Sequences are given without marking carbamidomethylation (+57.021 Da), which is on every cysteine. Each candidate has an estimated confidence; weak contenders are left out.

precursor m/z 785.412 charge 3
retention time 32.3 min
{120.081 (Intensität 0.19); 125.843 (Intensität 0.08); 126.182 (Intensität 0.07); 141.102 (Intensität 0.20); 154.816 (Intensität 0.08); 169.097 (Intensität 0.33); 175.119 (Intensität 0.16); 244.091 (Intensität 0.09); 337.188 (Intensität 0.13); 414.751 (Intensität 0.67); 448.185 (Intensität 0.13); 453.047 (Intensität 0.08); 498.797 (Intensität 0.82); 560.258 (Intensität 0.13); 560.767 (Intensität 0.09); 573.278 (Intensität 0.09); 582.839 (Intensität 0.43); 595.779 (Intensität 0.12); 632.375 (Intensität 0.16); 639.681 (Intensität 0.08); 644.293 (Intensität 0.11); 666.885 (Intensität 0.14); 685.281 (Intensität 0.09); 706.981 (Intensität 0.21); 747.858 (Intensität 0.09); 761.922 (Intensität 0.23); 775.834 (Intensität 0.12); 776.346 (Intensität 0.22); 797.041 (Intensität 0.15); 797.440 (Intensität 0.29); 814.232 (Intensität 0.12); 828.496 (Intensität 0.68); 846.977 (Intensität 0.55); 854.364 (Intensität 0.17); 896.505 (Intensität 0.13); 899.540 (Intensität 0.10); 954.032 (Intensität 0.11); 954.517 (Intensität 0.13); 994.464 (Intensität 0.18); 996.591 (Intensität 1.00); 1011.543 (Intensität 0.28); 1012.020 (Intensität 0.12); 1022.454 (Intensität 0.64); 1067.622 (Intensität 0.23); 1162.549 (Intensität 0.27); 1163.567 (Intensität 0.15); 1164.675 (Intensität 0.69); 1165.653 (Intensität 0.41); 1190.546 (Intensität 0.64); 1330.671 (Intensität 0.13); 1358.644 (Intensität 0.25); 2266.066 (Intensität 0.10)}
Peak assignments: -
Proposed sequence: not identified
Measured neutral mass: 2353.214 Da

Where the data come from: Peptides were produced with trypsin as the protease. Run on LTQ Orbitrap Elite, fragmented with HCD.